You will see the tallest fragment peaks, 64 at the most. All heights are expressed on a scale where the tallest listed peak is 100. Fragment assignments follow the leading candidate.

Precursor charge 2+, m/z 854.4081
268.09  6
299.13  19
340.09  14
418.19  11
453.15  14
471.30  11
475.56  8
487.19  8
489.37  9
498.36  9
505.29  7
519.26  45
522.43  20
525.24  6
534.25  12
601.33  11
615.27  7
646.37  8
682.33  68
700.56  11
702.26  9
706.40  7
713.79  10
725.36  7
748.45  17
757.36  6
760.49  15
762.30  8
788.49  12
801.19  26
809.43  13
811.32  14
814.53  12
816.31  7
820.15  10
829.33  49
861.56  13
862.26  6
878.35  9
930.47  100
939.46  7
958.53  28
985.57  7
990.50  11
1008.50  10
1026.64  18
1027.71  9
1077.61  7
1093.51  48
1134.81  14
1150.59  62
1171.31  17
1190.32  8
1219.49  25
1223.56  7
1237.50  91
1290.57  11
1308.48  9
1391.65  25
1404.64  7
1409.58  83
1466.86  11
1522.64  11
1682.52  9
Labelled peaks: b3 (299.13) | y3 (418.19) | b5-H2O (453.15) | b5 (471.30) | y4 (519.26) | b7 (615.27) | y5 (682.33) | b8-H2O (760.49) | y13++ (762.30) | y14-H2O++ (788.49) | y6-H2O (811.32) | y6 (829.33) | b9-H2O (861.56) | b9-NH3 (862.26) | y7 (930.47) | b10-H2O (1008.50) | b10 (1026.64) | b10 M+1 (1027.71) | y8 (1093.51) | y9 (1150.59) | y10-H2O (1219.49) | y10 (1237.50) | b12 (1290.57) | y11 (1308.48) | y12-H2O (1391.65) | b13 (1404.64) | y12 (1409.58) | y13 (1522.64)
Leading candidate: NAITASGYTFYTNER (0.99)
Calculated mass: 1706.7900 Da | Mass error: +6.8 ppm | Matched intensity: 67% | Backbone bonds with an ion: 12 of 14 | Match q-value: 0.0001

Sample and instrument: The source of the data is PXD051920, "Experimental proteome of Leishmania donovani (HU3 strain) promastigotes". Species sampled: Leishmania donovani. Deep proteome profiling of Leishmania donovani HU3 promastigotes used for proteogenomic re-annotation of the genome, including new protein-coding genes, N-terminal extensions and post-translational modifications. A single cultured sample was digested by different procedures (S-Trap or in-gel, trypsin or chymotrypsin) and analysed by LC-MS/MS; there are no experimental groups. Sample conditions: strain: HU3; material: promastigote cells; time: mid-logarithmic growth phase; medium: RPMI with 10% fetal bovine serum and hemin. The protein sample was treated with trypsin for digestion. Instrument used: LTQ Orbitrap Velos. Fragment tolerance: 0.5 m/z.